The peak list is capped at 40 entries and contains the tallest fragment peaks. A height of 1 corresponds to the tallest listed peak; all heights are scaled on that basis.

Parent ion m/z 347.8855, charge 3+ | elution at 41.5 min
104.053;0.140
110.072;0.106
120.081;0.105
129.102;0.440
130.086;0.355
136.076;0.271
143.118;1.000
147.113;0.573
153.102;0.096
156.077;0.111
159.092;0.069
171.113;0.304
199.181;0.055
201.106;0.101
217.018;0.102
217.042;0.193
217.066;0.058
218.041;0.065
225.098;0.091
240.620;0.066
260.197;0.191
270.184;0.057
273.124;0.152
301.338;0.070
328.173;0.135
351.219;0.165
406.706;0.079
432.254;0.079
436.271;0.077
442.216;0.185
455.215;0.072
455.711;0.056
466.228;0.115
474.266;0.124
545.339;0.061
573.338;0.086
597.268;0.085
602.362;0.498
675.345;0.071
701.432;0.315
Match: AVGIVGIERK
How sure: 0.99
Other candidates: none in contention
PTMs: none
Monoisotopic mass: 1040.6342 Da
Explained intensity: 58%
Cleavages seen: 6 of 9
Protein: Vacuolar protein-sorting-associated protein 36 (Vps36, Q91XD6)
Species: Mus musculus
Labelled peaks:
104.053;0.140 = ?
110.072;0.106 = ?
120.081;0.105 = ?
129.102;0.440 = y(1)-H2O
130.086;0.355 = y(1)-NH3
136.076;0.271 = ?
143.118;1.000 = a(2)
147.113;0.573 = y(1)
153.102;0.096 = b(2)-H2O
156.077;0.111 = ?
159.092;0.069 = ?
171.113;0.304 = b(2)
199.181;0.055 = ?
201.106;0.101 = ?
217.018;0.102 = ?
217.042;0.193 = ?
217.066;0.058 = ?
218.041;0.065 = ?
225.098;0.091 = ?
240.620;0.066 = ?
260.197;0.191 = ?
270.184;0.057 = int VGI
273.124;0.152 = ?
301.338;0.070 = ?
328.173;0.135 = ?
351.219;0.165 = y(6)++
406.706;0.079 = ?
432.254;0.079 = y(3)
436.271;0.077 = y(8)++
442.216;0.185 = ?
455.215;0.072 = ?
455.711;0.056 = ?
466.228;0.115 = ?
474.266;0.124 = ?
545.339;0.061 = y(4)
573.338;0.086 = ?
597.268;0.085 = ?
602.362;0.498 = y(5)
675.345;0.071 = ?
701.432;0.315 = y(6)

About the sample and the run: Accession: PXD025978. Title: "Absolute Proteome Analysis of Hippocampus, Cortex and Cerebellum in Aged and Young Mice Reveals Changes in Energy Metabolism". Origin (species): Mus musculus. Experimental condition: strain: C57BL/10J; extract: SDS lysate, MED FASP LysC and trypsin digest. Proteins were cut into peptides with trypsin. Run on Q Exactive HF, fragmented with HCD.